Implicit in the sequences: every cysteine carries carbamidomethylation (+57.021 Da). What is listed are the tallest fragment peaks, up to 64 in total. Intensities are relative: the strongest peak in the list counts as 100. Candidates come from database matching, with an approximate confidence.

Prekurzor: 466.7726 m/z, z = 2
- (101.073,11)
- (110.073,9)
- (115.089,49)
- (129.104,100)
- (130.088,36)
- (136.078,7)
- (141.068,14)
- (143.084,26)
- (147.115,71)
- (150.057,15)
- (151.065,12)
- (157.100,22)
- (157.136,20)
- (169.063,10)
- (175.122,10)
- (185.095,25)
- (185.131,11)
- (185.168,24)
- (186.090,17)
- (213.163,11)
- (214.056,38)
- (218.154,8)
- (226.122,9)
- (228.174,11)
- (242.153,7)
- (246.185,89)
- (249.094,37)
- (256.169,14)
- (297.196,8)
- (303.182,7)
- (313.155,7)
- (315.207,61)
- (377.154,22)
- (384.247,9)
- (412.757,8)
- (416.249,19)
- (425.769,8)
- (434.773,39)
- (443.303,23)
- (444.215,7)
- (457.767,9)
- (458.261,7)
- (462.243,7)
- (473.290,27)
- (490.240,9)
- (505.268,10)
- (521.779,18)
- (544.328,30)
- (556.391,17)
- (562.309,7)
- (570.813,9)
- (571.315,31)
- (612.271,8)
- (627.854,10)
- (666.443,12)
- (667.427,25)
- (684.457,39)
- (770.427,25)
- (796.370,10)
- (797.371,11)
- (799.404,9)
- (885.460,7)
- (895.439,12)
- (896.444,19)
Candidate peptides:
1. TM(ox)QIKPAK (0.99)
Elemental formula: C40H73N11O12S
Theoretical neutral mass: 931.5161 Da
Precursor mass error: +15.6 ppm
Protein match: Polyribonucleotide nucleotidyltransferase (pnp, A0A1D2KHP7)
Protein positions: 561-568
Measured neutral mass: 931.531 Da
Termini: one end was not made by the enzyme
Order taken from the database: none
Ion assignments:
- (101.073,11) [imm Q]
- (110.073,9) [unassigned]
- (115.089,49) [unassigned]
- (129.104,100) [y(1)-H2O]
- (130.088,36) [y(1)-NH3]
- (136.078,7) [unassigned]
- (141.068,14) [unassigned]
- (143.084,26) [unassigned]
- (147.115,71) [y(1)]
- (150.057,15) [unassigned]
- (151.065,12) [unassigned]
- (157.100,22) [unassigned]
- (157.136,20) [unassigned]
- (169.063,10) [unassigned]
- (175.122,10) [unassigned]
- (185.095,25) [b(2)-CH4SO]
- (185.131,11) [unassigned]
- (185.168,24) [unassigned]
- (186.090,17) [unassigned]
- (213.163,11) [unassigned]
- (214.056,38) [unassigned]
- (218.154,8) [y(2)]
- (226.122,9) [unassigned]
- (228.174,11) [unassigned]
- (242.153,7) [unassigned]
- (246.185,89) [unassigned]
- (249.094,37) [b(2)]
- (256.169,14) [unassigned]
- (297.196,8) [y(3)-H2O]
- (303.182,7) [unassigned]
- (313.155,7) [b(3)-CH4SO]
- (315.207,61) [y(3)]
- (377.154,22) [b(3)]
- (384.247,9) [y(7)-CH4SO++]
- (412.757,8) [unassigned]
- (416.249,19) [y(7)++]
- (425.769,8) [unassigned]
- (434.773,39) [p-CH4SO++]
- (443.303,23) [y(4)]
- (444.215,7) [unassigned]
- (457.767,9) [p-H2O++]
- (458.261,7) [p-NH3++]
- (462.243,7) [a(4)]
- (473.290,27) [unassigned]
- (490.240,9) [b(4)]
- (505.268,10) [unassigned]
- (521.779,18) [unassigned]
- (544.328,30) [unassigned]
- (556.391,17) [y(5)]
- (562.309,7) [unassigned]
- (570.813,9) [unassigned]
- (571.315,31) [unassigned]
- (612.271,8) [unassigned]
- (627.854,10) [unassigned]
- (666.443,12) [unassigned]
- (667.427,25) [y(6)-NH3]
- (684.457,39) [y(6)]
- (770.427,25) [unassigned]
- (796.370,10) [unassigned]
- (797.371,11) [unassigned]
- (799.404,9) [unassigned]
- (885.460,7) [unassigned]
- (895.439,12) [unassigned]
- (896.444,19) [unassigned]

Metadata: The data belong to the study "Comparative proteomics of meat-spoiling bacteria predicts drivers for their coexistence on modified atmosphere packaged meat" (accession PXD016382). The sample: material: bacterial cells; medium: meat simulation medium; time: exponential growth phase. Proteins were digested with trypsin. Acquired on Q Exactive HF-X with HCD.